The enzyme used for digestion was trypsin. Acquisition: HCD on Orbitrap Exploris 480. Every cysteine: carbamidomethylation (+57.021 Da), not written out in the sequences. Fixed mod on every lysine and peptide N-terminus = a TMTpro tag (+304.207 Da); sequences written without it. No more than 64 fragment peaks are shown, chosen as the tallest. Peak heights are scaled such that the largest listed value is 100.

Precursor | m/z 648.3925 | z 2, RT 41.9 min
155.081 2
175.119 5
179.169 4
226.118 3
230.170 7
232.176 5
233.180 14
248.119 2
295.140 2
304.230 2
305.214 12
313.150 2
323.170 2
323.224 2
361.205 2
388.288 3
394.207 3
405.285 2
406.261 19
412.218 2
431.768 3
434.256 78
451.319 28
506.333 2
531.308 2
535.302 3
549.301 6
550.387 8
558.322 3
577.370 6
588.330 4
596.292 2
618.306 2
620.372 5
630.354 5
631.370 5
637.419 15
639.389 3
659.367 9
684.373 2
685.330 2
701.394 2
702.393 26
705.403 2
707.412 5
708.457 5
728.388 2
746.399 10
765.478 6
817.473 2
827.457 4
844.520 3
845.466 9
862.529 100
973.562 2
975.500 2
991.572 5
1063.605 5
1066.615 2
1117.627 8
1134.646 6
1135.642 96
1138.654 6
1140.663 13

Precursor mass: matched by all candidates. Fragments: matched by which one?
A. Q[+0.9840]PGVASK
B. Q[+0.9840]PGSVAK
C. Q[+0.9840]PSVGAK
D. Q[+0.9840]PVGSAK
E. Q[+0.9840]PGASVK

Final answer: E, Q[+0.9840]PGASVK. Tally of matched b and y ions: 9 for A, 9 for B, 7 for C, 7 for D and 13 for E.

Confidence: near certain
Peak annotations: 155.081 int(PG), 226.118 int(PGA), 305.214 whole tag, 313.150 int(PGAS), 406.261 a1, 412.218 int(PGASV), 431.768 y6^2, 434.256 b1, 451.319 y1, 531.308 b2, 550.387 y2, 588.330 b3, 631.370 a4, 637.419 y3, 639.389 precursor-18^2, 659.367 b4, 708.457 y4, 728.388 b5-18, 746.399 b5, 765.478 y5, 817.473 a6, 827.457 b6-18, 844.520 y6-18, 845.466 b6, 862.529 y6